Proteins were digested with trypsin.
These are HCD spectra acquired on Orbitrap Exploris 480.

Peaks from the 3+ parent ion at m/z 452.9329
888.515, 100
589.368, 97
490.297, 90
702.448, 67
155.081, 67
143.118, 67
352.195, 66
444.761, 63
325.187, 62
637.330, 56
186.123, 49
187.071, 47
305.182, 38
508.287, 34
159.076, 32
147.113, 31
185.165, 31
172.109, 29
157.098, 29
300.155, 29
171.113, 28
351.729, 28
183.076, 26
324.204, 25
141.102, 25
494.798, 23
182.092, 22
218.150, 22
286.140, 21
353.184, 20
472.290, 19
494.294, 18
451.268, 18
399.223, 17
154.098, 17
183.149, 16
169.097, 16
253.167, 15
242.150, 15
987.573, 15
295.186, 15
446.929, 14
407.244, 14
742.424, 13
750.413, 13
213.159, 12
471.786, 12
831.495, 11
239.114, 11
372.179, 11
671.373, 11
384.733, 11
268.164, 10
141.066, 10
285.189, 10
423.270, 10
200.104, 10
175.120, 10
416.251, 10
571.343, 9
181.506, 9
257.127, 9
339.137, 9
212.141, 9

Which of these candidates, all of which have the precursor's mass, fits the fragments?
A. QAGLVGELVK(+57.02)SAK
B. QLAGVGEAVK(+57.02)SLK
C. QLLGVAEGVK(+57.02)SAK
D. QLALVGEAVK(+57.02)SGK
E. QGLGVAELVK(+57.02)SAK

Option A: QAGLVGELVK(+57.02)SAK. Per candidate, the matched b and y ions number 16 for A, 10 for B, 7 for C, 2 for D and 10 for E.

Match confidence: very likely, 90%
Ions assigned:
internal SA-H2O 141.066
internal GL-CO 143.118
y1 147.113
internal VG 157.098
internal SA 159.076
internal GL 171.113
a2 172.109
b2-H2O 182.092
b2-NH3 183.076
internal LV-CO 185.165
internal GE 187.071
b2 200.104
internal LV 213.159
y2 218.150
b3-H2O 239.114
internal AGL 242.150
b3 257.127
internal VGE 286.140
y5(2+) 295.186
internal GEL 300.155
y3 305.182
y6(2+) 351.729
b4-H2O 352.195
b4-NH3 353.184
internal LVGE 399.223
y7-H2O(2+) 407.244
y7(2+) 416.251
y8(2+) 444.761
precursor-H2O(3+) 446.929
b5-H2O 451.268
y4-H2O 472.290
y4 490.297
y9(2+) 494.294
b6-H2O 508.287
y5 589.368
b7-H2O 637.330
y6 702.448
b8-H2O 750.413
y7 831.495
y8 888.515
y9 987.573